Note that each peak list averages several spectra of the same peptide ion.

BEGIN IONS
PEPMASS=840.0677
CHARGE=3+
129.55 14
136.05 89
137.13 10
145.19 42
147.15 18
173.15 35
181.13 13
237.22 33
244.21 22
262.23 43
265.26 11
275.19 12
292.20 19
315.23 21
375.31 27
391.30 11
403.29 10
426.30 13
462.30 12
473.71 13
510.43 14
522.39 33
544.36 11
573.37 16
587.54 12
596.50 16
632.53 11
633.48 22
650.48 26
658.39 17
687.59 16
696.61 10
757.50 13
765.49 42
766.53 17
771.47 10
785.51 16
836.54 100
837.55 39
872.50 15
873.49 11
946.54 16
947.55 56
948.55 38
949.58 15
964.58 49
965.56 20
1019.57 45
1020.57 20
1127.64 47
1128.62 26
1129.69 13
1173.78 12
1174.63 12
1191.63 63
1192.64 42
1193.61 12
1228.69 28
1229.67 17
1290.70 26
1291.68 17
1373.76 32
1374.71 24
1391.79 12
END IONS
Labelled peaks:
147.15	y1 +K
262.23	y2 +D
375.31	y3 +L
522.39	y4 +F
650.48	y5 +Q
765.49	y6 +D
836.54	y7 +A
964.58	y8 +Q
1127.64	y9 +Y
1228.69	y10 +T
1173.78	y20(2+)
173.15	b2 +TA
785.51	b7
1019.57	b9 +YA
510.43	b9(2+)
1191.63	b11 +GD
596.50	b11(2+)
1290.70	b12 +V
1391.79	b13 +T
696.61	b13(2+)
244.21	y2-H2O
633.48	y5-NH3
946.54	y8-H2O
947.55	y8-NH3
403.29	b4-H2O
587.54	b11-H2O(2+)
1373.76	b13-H2O
687.59	b13-H2O(2+)
145.19	a2
292.20	a3
757.50	a7
136.05	Y immonium
766.53	y6 13C
837.55	y7 13C
965.56	y8 13C
1020.57	b9 13C
1128.62	y9 13C
1192.64	b11 13C
1229.67	y10 13C
1291.68	b12 13C
1374.71	b13-H2O 13C
What it could be:
* TAFTINHYAGDVTYQADQFLDK: 99%
Calculated monoisotopic mass: 2517.1812 Da | Cleavages seen: 14 of 21 | Order not shown by the fragments: T1-A2, F3-H7, Y8-A9, G10-D11

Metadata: Material from Zea mays was analysed. Fragmentation was carried out by HCD. Expect fragment mass errors of up to 0.5 m/z.